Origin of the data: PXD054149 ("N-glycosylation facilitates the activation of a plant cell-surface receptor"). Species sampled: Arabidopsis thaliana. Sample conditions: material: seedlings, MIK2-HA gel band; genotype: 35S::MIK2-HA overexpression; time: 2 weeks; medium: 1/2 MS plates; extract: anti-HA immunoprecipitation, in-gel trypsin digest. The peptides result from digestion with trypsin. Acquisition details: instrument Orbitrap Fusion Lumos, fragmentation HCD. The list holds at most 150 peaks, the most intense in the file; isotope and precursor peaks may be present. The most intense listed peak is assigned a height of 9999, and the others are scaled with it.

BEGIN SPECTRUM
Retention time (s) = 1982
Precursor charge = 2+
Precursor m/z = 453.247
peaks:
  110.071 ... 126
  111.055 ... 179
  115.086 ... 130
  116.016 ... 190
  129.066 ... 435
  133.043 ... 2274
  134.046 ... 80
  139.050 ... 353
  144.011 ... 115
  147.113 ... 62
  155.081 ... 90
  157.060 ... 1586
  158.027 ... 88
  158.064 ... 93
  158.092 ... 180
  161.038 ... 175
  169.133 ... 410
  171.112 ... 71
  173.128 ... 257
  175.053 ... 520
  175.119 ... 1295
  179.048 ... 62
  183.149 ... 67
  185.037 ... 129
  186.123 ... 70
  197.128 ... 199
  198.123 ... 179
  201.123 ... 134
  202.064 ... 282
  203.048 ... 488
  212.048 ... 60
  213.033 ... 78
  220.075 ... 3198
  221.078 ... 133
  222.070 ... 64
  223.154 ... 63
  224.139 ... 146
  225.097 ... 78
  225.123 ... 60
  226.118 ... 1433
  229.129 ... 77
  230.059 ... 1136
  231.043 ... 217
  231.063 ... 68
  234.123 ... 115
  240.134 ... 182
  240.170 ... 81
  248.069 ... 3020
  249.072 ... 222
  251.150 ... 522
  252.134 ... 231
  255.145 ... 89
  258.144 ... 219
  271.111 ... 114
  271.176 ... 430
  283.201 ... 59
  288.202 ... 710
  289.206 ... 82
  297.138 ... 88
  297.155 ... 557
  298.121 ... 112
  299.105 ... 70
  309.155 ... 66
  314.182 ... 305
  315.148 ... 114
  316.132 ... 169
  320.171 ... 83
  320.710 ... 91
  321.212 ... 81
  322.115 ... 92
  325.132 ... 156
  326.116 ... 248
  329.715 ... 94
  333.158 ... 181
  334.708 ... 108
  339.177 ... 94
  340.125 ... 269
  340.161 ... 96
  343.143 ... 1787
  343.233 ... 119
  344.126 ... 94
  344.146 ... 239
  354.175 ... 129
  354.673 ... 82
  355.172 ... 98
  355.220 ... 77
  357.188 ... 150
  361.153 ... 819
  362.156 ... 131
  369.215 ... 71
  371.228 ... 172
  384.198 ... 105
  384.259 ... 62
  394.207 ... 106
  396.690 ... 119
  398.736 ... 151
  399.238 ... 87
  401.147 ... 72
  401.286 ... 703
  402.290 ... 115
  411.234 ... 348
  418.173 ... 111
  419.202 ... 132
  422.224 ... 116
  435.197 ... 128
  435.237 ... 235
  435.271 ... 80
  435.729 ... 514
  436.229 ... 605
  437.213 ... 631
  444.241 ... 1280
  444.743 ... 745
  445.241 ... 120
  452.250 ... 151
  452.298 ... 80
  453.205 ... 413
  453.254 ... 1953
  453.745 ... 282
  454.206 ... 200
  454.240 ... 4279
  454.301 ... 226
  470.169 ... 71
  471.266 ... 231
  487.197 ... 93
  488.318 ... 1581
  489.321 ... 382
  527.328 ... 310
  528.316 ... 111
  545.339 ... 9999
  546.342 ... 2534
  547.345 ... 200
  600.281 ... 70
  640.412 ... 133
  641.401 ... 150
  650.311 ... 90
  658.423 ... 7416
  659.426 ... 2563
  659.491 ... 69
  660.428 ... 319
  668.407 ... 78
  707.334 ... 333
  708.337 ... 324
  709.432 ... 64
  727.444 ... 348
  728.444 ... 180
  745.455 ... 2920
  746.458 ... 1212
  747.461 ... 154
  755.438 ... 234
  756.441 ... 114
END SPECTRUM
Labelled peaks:
175.12 y1 +R
288.20 y2 +I
401.29 y3 +I
488.32 y4 +S
545.34 y5 +G
658.42 y6 +L
329.72 y6++
745.46 y7 +S
248.07 b2 +C[Carbamidomethyl]S
361.15 b3 +L
418.17 b4 +G
158.09 y1-NH3
271.18 y2-NH3
384.26 y3-NH3
527.33 y5-H2O
528.32 y5-NH3
640.41 y6-H2O
641.40 y6-NH3
320.71 y6-H2O++
727.44 y7-H2O
230.06 b2-H2O
343.14 b3-H2O
487.20 b5-H2O
600.28 b6-H2O
133.04 a1
220.08 a2
333.16 a3
444.24 precursor-H2O++
171.11 internal-LG
173.13 internal-SL-CO
201.12 internal-SL
240.13 internal-SLG-H2O
258.14 internal-SLG
371.23 internal-LGSI
134.05 a1 isotope
221.08 a2 isotope
231.06 b2-H2O isotope
249.07 b2 isotope
289.21 y2 isotope
344.15 b3-H2O isotope
362.16 b3 isotope
402.29 y3 isotope
444.74 precursor-H2O++ isotope
445.24 precursor-H2O++ 2nd isotope
489.32 y4 isotope
546.34 y5 isotope
547.35 y5 2nd isotope
659.43 y6 isotope
660.43 y6 2nd isotope
728.44 y7-H2O isotope
746.46 y7 isotope
747.46 y7 2nd isotope
Matches: {"C[Carbamidomethyl]SLGSIIR": 0.99}
Formula: C37H68N12O12S
Calculated monoisotopic mass: 904.4800 Da
Cleavages seen: 7 of 7
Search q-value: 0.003
Measured neutral mass: 904.479 Da
Peptide ends: one end was not made by the enzyme
Order not fixed by the main ion series: none